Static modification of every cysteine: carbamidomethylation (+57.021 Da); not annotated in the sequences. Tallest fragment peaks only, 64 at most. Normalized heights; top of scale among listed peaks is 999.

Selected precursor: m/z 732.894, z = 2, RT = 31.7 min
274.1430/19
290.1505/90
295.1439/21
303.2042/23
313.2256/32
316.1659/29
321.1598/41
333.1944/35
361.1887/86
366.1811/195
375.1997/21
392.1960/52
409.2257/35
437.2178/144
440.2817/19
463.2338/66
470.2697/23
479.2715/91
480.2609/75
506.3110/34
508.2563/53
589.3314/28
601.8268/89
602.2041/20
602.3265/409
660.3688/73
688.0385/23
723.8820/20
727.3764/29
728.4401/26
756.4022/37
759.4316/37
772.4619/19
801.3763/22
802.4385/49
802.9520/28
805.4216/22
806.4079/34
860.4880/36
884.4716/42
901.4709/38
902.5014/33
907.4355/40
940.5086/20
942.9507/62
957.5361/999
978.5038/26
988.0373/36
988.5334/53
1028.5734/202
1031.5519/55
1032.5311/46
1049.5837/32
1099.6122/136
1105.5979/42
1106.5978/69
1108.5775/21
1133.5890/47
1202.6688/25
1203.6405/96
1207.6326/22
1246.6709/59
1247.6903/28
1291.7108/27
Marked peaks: 375.1997 (y3), 589.3314 (y5), 660.3688 (y6), 759.4316 (y7), 860.4880 (y8), 957.5361 (y9), 479.2715 (y9 2+), 1028.5734 (y10), 1099.6122 (y11), 1246.6709 (y12), 366.1811 (b3), 437.2178 (b4), 508.2563 (b5), 805.4216 (b8), 470.2697 (y4-H2O), 940.5086 (y9-NH3), 409.2257 (a4), 480.2609 (a5), 723.8820 (precursor-H2O 2+), 290.1505 (int. FAA), 295.1439 (int. FF)
Candidate peptides:
* AFFAAPTVATLAER, 99%
Modifications: none
Monoisotopic mass: 1463.7773 Da
Bond coverage: 9 of 13
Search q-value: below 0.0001
Source protein: Non-ribosomal peptide synthetase/polyketide synthase (MXAN_3779, Q1D5W2)
Location: 12922-12935
Order taken from the database: A1-F2, T10-L11, A12-R14

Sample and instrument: Sample species: Myxococcus xanthus DK 1622. Sample conditions: strain: DK1622 background; material: cells. Proteins were proteolysed with trypsin. MS/MS on Orbitrap Exploris 480, fragmentation by HCD.